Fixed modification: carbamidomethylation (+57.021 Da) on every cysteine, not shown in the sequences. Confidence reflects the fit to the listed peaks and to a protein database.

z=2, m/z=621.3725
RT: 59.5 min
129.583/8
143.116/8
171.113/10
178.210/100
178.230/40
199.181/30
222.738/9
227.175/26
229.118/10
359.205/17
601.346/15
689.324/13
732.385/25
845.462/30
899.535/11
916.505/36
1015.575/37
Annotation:
- y3, 359.21
- y4, 601.35
- y5, 732.39
- y6, 845.46
- y7, 916.51
- y8, 1015.58
- b2, 227.18
- a2, 199.18
- int. VA, 171.11
Possible peptides:
* LIVALMK(+114.04)PSR, 0.99
Chemical formula: C55H100N16O14S | Calculated monoisotopic mass: 1240.7326 Da | Precursor mass error: -1.7 ppm | Protein: Annexin A5 (ANXA5, P08758) | Residues: 80-89 | Protein's organism: Homo sapiens | Measured neutral mass: 1240.730 Da | Order not shown by the fragments: P8-R10

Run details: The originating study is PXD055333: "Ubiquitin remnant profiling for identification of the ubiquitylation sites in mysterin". The sample comes from Homo sapiens. Protein cleavage by trypsin. Instrument and fragmentation method: Orbitrap Fusion Lumos, HCD.